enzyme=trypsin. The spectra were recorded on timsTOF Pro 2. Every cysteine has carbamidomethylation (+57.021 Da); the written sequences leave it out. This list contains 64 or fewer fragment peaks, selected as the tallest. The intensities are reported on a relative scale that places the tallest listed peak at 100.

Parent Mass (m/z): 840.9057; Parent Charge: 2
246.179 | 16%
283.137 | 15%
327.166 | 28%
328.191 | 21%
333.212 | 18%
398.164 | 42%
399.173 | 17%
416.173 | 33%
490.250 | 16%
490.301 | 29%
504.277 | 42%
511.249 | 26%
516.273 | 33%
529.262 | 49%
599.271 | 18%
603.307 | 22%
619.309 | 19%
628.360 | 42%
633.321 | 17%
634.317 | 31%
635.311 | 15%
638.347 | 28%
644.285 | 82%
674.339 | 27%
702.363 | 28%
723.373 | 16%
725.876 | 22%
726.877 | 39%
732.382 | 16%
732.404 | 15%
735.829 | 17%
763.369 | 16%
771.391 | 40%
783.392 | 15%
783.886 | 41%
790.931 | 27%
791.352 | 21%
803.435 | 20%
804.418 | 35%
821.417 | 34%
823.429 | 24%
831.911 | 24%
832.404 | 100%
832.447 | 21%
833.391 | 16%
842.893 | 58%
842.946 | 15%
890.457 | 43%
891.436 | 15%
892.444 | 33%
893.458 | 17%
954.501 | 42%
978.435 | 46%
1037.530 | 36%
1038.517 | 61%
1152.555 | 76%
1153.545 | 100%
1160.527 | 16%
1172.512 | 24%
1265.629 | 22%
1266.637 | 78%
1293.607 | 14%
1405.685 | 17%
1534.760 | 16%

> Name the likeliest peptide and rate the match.
1. DDGKLDFSAVENGSVK 0.99

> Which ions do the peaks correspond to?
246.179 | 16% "y2"
283.137 | 15% "unassigned"
327.166 | 28% "unassigned"
328.191 | 21% "unassigned"
333.212 | 18% "y3"
398.164 | 42% "b4-H2O"
399.173 | 17% "unassigned"
416.173 | 33% "b4"
490.250 | 16% "unassigned"
490.301 | 29% "unassigned"
504.277 | 42% "y5"
511.249 | 26% "b5-H2O"
516.273 | 33% "unassigned"
529.262 | 49% "b5"
599.271 | 18% "unassigned"
603.307 | 22% "unassigned"
619.309 | 19% "unassigned"
628.360 | 42% "unassigned"
633.321 | 17% "y6"
634.317 | 31% "unassigned"
635.311 | 15% "unassigned"
638.347 | 28% "unassigned"
644.285 | 82% "b6"
674.339 | 27% "unassigned"
702.363 | 28% "unassigned"
723.373 | 16% "unassigned"
725.876 | 22% "y14²⁺"
726.877 | 39% "unassigned"
732.382 | 16% "y7"
732.404 | 15% "unassigned"
735.829 | 17% "unassigned"
763.369 | 16% "unassigned"
771.391 | 40% "unassigned"
783.392 | 15% "y15²⁺"
783.886 | 41% "unassigned"
790.931 | 27% "unassigned"
791.352 | 21% "b7"
803.435 | 20% "y8"
804.418 | 35% "unassigned"
821.417 | 34% "unassigned"
823.429 | 24% "unassigned"
831.911 | 24% "precursor-H2O²⁺"
832.404 | 100% "precursor-NH3²⁺"
832.447 | 21% "unassigned"
833.391 | 16% "unassigned"
842.893 | 58% "unassigned"
842.946 | 15% "unassigned"
890.457 | 43% "y9"
891.436 | 15% "unassigned"
892.444 | 33% "unassigned"
893.458 | 17% "unassigned"
954.501 | 42% "unassigned"
978.435 | 46% "unassigned"
1037.530 | 36% "y10"
1038.517 | 61% "unassigned"
1152.555 | 76% "y11"
1153.545 | 100% "unassigned"
1160.527 | 16% "b11-NH3"
1172.512 | 24% "unassigned"
1265.629 | 22% "y12"
1266.637 | 78% "unassigned"
1293.607 | 14% "unassigned"
1405.685 | 17% "unassigned"
1534.760 | 16% "unassigned"
Probable second peptide in the scan: KQASGFQLFASPSGQK, charge 2, m/z 840.94; its peaks: y5 516.273, y6 603.307, y7 674.339, y8 821.417, y12 1266.637, b15 1534.760